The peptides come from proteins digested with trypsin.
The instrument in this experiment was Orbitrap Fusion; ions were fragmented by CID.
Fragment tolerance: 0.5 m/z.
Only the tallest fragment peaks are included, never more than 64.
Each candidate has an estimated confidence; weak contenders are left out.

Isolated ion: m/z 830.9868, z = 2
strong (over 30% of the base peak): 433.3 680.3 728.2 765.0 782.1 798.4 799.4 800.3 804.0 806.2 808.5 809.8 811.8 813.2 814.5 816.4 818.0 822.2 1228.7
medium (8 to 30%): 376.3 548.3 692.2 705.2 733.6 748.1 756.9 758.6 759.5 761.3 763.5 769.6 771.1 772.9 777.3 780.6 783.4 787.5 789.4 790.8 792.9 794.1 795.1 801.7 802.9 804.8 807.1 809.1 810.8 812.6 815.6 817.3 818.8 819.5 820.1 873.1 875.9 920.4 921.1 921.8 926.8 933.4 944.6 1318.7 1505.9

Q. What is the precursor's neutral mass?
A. Computed: 1659.959 Da. Method: (m/z − 1.00728) × 2.

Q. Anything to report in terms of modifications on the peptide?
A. Yes. Modification list: a TMT 6/10/11-plex tag on the N-terminus, acetylation on K4 and a TMT 6/10/11-plex tag on K11.

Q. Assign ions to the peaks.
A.
| m/z | ion |
|---|---|
| 376.3 | y(1) |
| 433.3 | y(2) |
| 548.3 | y(3) |
| 761.3 | y(5) |
| 933.4 | y(7) |
| 1318.7 | y(10) |
| 728.2 | b(4) |
| 1228.7 | b(9) |
| 822.2 | precursor-H2O^2 |

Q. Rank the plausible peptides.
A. (+229.16)-LNTK(+42.01)ATNVDGK(+229.16) (prob. 99%)

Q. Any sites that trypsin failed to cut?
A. Zero.